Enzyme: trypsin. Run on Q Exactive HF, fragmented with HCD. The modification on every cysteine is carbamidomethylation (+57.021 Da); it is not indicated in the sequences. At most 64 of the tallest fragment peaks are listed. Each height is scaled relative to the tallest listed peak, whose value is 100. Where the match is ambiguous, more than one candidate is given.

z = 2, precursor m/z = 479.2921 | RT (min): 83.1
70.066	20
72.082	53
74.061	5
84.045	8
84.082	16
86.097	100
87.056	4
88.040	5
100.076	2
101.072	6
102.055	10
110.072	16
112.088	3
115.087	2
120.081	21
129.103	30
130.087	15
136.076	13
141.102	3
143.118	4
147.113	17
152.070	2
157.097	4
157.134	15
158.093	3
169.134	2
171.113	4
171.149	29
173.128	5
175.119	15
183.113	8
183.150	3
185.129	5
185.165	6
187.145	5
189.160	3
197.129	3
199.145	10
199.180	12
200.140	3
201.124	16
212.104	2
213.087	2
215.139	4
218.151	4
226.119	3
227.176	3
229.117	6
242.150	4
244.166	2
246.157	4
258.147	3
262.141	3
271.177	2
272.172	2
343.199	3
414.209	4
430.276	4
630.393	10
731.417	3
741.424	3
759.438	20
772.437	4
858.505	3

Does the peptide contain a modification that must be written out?
None.

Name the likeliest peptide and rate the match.
VVESLAALR
P(correct): 99%

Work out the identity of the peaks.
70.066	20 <unknown>
72.082	53 <Imm-V>
74.061	5 <unknown>
84.045	8 <Imm-E-H2O>
84.082	16 <unknown>
86.097	100 <Imm-L/I>
87.056	4 <unknown>
88.040	5 <unknown>
100.076	2 <unknown>
101.072	6 <unknown>
102.055	10 <Imm-E>
110.072	16 <unknown>
112.088	3 <Imm-R-NH3>
115.087	2 <unknown>
120.081	21 <unknown>
129.103	30 <unknown>
130.087	15 <unknown>
136.076	13 <unknown>
141.102	3 <unknown>
143.118	4 <unknown>
147.113	17 <unknown>
152.070	2 <unknown>
157.097	4 <unknown>
157.134	15 <internal-LA-CO>
158.093	3 <y1-NH3>
169.134	2 <unknown>
171.113	4 <unknown>
171.149	29 <a2>
173.128	5 <internal-SL-CO>
175.119	15 <y1>
183.113	8 <internal-SL-H2O>
183.150	3 <unknown>
185.129	5 <internal-LA>
185.165	6 <unknown>
187.145	5 <unknown>
189.160	3 <unknown>
197.129	3 <unknown>
199.145	10 <b2>
199.180	12 <unknown>
200.140	3 <unknown>
201.124	16 <internal-SL>
212.104	2 <unknown>
213.087	2 <unknown>
215.139	4 <unknown>
218.151	4 <unknown>
226.119	3 <unknown>
227.176	3 <unknown>
229.117	6 <internal-VE>
242.150	4 <unknown>
244.166	2 <unknown>
246.157	4 <unknown>
258.147	3 <unknown>
262.141	3 <unknown>
271.177	2 <y2-NH3>
272.172	2 <unknown>
343.199	3 <internal-SLAA>
414.209	4 <unknown>
430.276	4 <y4>
630.393	10 <y6>
731.417	3 <unknown>
741.424	3 <y7-H2O>
759.438	20 <y7>
772.437	4 <unknown>
858.505	3 <y8>

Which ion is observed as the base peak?
Assignment for m/z 86.097: Imm-L/I, i.e. the immonium ion of leucine or isoleucine.

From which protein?
Rho-associated protein kinase let-502 (let-502, P92199, Caenorhabditis elegans), residues 54 to 62.

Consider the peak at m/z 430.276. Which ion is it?
m/z 430.276 is due to y4, that is, the last 4 residues (AALR), charge 1+.

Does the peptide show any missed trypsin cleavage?
Zero.